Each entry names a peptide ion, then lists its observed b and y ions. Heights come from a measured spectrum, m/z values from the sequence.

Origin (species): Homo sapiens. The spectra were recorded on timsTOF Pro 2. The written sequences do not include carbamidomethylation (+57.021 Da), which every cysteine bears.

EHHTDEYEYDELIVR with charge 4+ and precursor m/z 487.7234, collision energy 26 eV
387.271 [674] y_3
404.168 [616] b_3
456.678 [591] b_7^2+
500.355 [483] y_4
521.199 [658] b_8^2+
629.398 [250] y_5
660.244 [416] b_10^2+
744.425 [475] y_6
749.285 [999] b_6
837.850 [816] b_13^2+
907.488 [608] y_7
912.348 [208] b_7
1036.531 [858] y_8
1041.391 [92] b_8

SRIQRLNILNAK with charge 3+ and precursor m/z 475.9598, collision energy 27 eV
244.140 [241] b_2
321.196 [254] b_5^2+
332.193 [151] y_3
434.759 [349] b_7^2+
445.277 [138] y_4
485.283 [220] b_4
491.301 [293] b_8^2+
547.843 [525] b_9^2+
558.361 [211] y_5
591.870 [250] y_10^2+
604.865 [999] b_10^2+
640.383 [357] b_11^2+
641.384 [310] b_5
672.404 [215] y_6
981.595 [103] b_8

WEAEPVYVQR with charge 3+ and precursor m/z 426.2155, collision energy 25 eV
316.129 [380] b_2
381.219 [714] y_6^2+
387.166 [326] b_3
402.246 [679] y_3
516.209 [258] b_4
565.309 [999] y_4
613.262 [550] b_5
664.378 [449] y_5
712.330 [177] b_6
761.430 [313] y_6

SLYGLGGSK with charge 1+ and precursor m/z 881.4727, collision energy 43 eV
348.188 [670] y_4
421.208 [287] b_4
461.272 [553] y_5
518.293 [457] y_6
591.314 [500] b_6
648.335 [159] b_7
681.357 [999] y_7

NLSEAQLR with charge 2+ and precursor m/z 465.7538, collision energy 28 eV
288.203 [225] y_2
416.262 [144] y_3
487.299 [246] y_4
616.341 [330] y_5
703.373 [999] y_6
816.457 [87] y_7

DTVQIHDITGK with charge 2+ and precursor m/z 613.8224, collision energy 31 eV
217.082 [346] b_2
305.182 [438] y_3
316.150 [307] b_3
418.266 [340] y_4
444.209 [568] b_4
533.293 [444] y_5
557.293 [176] b_5
670.352 [999] y_6
694.352 [490] b_6
783.436 [470] y_7
809.379 [483] b_7
911.495 [529] y_8
922.463 [359] b_8
1010.563 [353] y_9
1023.511 [209] b_9
1080.532 [72] b_10

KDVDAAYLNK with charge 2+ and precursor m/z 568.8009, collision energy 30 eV
244.129 [589] b_2
374.240 [410] y_3
537.303 [221] y_4
600.299 [347] b_6
608.340 [641] y_5
679.377 [747] y_6
763.362 [915] b_7
794.404 [558] y_7
876.446 [683] b_8
893.473 [936] y_8
990.489 [768] b_9
1008.500 [999] y_9

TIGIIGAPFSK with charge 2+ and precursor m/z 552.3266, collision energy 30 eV
234.145 [435] y_2
272.160 [539] b_3
381.213 [245] y_3
385.245 [423] b_4
478.266 [975] y_4
498.329 [398] b_5
549.303 [411] y_5
606.325 [686] y_6
719.409 [999] y_7
832.493 [343] y_8
889.514 [668] y_9
957.540 [380] b_10
1002.598 [196] y_10

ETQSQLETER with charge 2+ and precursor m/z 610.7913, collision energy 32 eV
304.162 [95] y_2
359.156 [95] b_3
405.209 [283] y_3
446.188 [39] b_4
534.252 [897] y_4
574.247 [127] b_5
647.336 [999] y_5
687.331 [97] b_6
775.394 [361] y_6
816.373 [81] b_7
862.427 [787] y_7
917.421 [102] b_8
990.485 [210] y_8
1046.464 [73] b_9